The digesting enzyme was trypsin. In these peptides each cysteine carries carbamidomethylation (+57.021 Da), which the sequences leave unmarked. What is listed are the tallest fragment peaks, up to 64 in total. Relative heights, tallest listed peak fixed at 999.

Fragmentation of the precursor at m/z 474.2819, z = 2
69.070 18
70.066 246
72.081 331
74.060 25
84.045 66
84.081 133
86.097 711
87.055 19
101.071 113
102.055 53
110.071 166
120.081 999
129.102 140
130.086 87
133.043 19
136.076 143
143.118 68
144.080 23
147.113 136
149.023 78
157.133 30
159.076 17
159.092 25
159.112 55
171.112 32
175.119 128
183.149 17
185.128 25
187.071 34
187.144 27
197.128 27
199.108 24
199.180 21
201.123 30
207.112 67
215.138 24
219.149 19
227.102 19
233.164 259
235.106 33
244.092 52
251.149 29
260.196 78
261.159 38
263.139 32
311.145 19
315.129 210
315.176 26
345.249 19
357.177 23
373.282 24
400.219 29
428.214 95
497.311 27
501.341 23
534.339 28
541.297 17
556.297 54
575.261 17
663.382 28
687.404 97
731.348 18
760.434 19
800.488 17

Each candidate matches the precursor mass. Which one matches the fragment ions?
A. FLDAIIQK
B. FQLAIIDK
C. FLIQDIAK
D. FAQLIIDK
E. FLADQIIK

E, FLADQIIK.

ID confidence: 0.99
Ions assigned: 84.045: imm Q-NH3, 84.081: imm K-NH3, 86.097: imm L/I, 101.071: imm Q, 120.081: imm F, 129.102: y1-H2O, 130.086: y1-NH3, 147.113: y1, 157.133: int LA-CO, 159.076: int AD-CO, 185.128: int LA, 187.071: int AD, 233.164: a2, 244.092: int DQ, 260.196: y2, 261.159: b2, 315.129: int ADQ, 357.177: int DQI, 373.282: y3, 428.214: int LADQ, 501.341: y4, 687.404: y6, 800.488: y7